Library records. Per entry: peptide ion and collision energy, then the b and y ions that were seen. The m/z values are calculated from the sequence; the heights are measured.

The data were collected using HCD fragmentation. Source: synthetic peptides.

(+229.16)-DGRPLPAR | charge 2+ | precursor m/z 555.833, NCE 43
383.738(100) (y7 2+)
175.119(79) (y1)
553.346(70) (y5)
345.197(35) (b1)
343.209(20) (y3)
558.320(13) (b3)
468.777(11) (b7 2+)
766.468(10) (y7)
277.176(6) (y5 2+)
402.219(6) (b2)
433.258(6) (b6 2+)
355.227(4) (y6 2+)
246.156(3) (y2)

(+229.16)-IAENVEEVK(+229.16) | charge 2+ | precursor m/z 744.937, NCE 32
343.254(100) (b1)
376.276(93) (y1)
1146.620(78) (y8)
1014.531(62) (b7)
475.344(61) (y2)
543.334(60) (b3)
733.429(58) (y4)
657.377(55) (b4)
414.291(51) (b2)
604.387(47) (y3)
756.445(42) (b5)
885.488(40) (b6)
946.541(40) (y6)
1113.599(32) (b8)
1075.583(29) (y7)
832.498(24) (y5)

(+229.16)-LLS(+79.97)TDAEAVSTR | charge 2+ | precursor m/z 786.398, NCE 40
343.254(100) (b1)
733.384(92) (y7)
175.119(78) (y1)
533.304(50) (y5)
456.338(30) (b2)
363.199(16) (y3)
848.411(13) (y8)
462.267(11) (y4)
276.167(9) (y2)
949.458(9) (y9)
662.347(8) (y6)

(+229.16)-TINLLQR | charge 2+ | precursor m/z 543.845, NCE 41
558.345(100) (b3)
175.119(66) (y1)
671.429(66) (b4)
331.218(25) (b1)
444.302(22) (b2)
784.513(18) (b5)
756.473(14) (y6)
303.178(8) (y2)
529.346(7) (y4)
416.262(5) (y3)

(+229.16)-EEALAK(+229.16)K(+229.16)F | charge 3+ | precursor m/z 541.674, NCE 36
632.905(100) (y7 2+)
559.292(92) (b3)
488.255(83) (b2)
568.384(83) (y6 2+)
359.213(75) (b1)
523.344(75) (y2)
672.377(58) (b4)
550.839(50) (b6 2+)
743.414(50) (b5)
476.323(42) (y4 2+)
532.865(42) (y5 2+)
880.602(25) (y3)
951.639(25) (y4)
440.805(17) (y3 2+)
1064.723(17) (y5)
166.086(8) (y1)

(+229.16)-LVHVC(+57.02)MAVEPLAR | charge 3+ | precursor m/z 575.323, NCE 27
419.744(100) (b5 2+)
520.783(78) (b7 2+)
579.382(67) (b3)
290.194(64) (b3 2+)
456.293(47) (y4)
485.264(45) (b6 2+)
585.336(38) (y5)
684.404(38) (y6)
755.441(36) (y7)
339.729(35) (b4 2+)
570.317(30) (b8 2+)
886.482(27) (y8)
634.838(24) (b9 2+)
1046.512(22) (y9)
442.323(17) (b2)
523.760(15) (y9 2+)
678.450(15) (b4)
573.294(10) (y10 2+)
175.119(9) (y1)
228.650(3) (y4 2+)
683.365(3) (b10 2+)
246.156(2) (y2)
343.254(2) (b1)
641.823(2) (y11 2+)
1145.581(2) (y10)
359.240(1) (y3)
739.907(1) (b11 2+)
838.481(1) (b5)

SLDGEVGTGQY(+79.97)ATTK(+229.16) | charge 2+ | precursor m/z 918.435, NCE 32
1235.587(100) (y9)
1077.518(96) (y7)
376.276(72) (y1)
649.408(70) (y4)
578.371(67) (y3)
892.438(44) (y5)
477.323(43) (y2)
502.214(41) (b5)
1178.566(30) (y8)
201.123(21) (b2)
316.150(19) (b3)
373.172(19) (b4)
1334.656(17) (y10)
667.831(16) (y10 2+)
601.283(12) (b6)
618.297(10) (y9 2+)
539.263(8) (y7 2+)
589.786(8) (y8 2+)

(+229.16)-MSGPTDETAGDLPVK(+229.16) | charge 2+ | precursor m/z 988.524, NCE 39
572.397(100) (y3)
376.276(74) (y1)
685.481(53) (y4)
818.392(52) (b6)
361.211(45) (b1)
1291.567(45) (b11)
448.243(33) (b2)
505.264(24) (b3)
947.434(17) (b7)
857.529(12) (y6)
1048.482(10) (b8)
703.365(9) (b5)
1404.651(9) (b12)
928.567(8) (y7)
1158.657(8) (y9)
475.344(7) (y2)
1119.519(7) (b9)
1029.614(5) (y8)
1176.540(4) (b10)
1615.838(4) (y14)
800.508(3) (y5)

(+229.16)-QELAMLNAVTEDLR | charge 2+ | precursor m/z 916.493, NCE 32
288.203(100) (y2)
487.271(30) (b2)
671.393(26) (b4)
1544.783(25) (b12)
600.355(23) (b3)
175.119(22) (y1)
802.433(22) (b5)
358.229(20) (b1)
915.517(20) (b6)
1232.630(20) (y11)
1100.597(17) (b8)
1345.714(16) (y12)
1474.757(16) (y13)
1161.593(14) (y10)
1030.553(13) (y9)
917.469(12) (y8)
1029.560(12) (b7)
1199.666(12) (b9)
803.426(10) (y7)
732.389(9) (y6)
403.230(7) (y3)
633.320(6) (y5)
1657.867(5) (b13)
1300.713(4) (b10)

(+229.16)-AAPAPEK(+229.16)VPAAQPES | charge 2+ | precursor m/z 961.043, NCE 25
795.474(100) (b12 2+)
372.244(24) (b2)
699.331(16) (y7)
908.522(16) (b14 2+)
332.145(14) (y3)
731.445(13) (b11 2+)
611.882(12) (b8 2+)
695.927(10) (b10 2+)
540.334(8) (b4)
1222.756(8) (b8)
301.207(6) (b1)
775.425(6) (y13 2+)
810.943(4) (y14 2+)
460.204(3) (y4)
766.430(3) (b6)
1549.842(3) (y13)
562.347(2) (b7 2+)
798.399(2) (y8)
844.001(2) (b13 2+)
660.408(1) (b9 2+)
1123.688(1) (b7)
1155.657(1) (y9)
1461.883(1) (b11)

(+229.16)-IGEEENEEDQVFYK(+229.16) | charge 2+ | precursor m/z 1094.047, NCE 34
686.407(100) (y3)
376.276(99) (y1)
539.339(93) (y2)
343.254(64) (b1)
913.534(63) (y5)
529.318(44) (b3)
658.361(42) (b4)
1274.559(42) (b9)
787.404(37) (b5)
785.476(28) (y4)
1030.489(25) (b7)
901.446(23) (b6)
400.276(20) (b2)
1402.617(17) (b10)
1028.561(16) (y6)
1159.532(13) (b8)
1157.604(10) (y7)
1501.686(10) (b11)
1400.690(6) (y9)
1648.754(4) (b12)
1286.647(3) (y8)
1529.732(3) (y10)
1658.775(3) (y11)
1844.839(3) (y13)

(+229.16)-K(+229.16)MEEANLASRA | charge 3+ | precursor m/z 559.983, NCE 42
581.321(100) (b6 2+)
488.781(43) (b4 2+)
524.299(42) (b5 2+)
424.259(28) (b3 2+)
294.218(25) (b1 2+)
631.352(22) (y6)
637.863(19) (b7 2+)
702.389(16) (y7)
333.188(12) (y3)
404.225(11) (y4)
1091.515(10) (y10)
517.309(9) (y5)
716.897(9) (b9 2+)
831.432(9) (y8)
359.738(8) (b2 2+)
673.381(8) (b8 2+)
587.428(7) (b1)
246.156(4) (y2)
960.474(4) (y9)
1161.634(4) (b6)
976.554(2) (b4)

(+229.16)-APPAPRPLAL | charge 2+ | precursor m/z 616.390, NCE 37
301.207(100) (b1)
931.572(50) (y9)
466.290(27) (y9 2+)
410.256(22) (b6 2+)
566.350(20) (b4)
834.520(12) (y8)
413.276(7) (y4)
417.763(7) (y8 2+)
666.430(7) (y6)
398.260(6) (b2)
550.843(4) (b9 2+)
203.139(3) (y2)
515.324(3) (b8 2+)
132.102(2) (y1)
737.467(2) (y7)
819.504(2) (b6)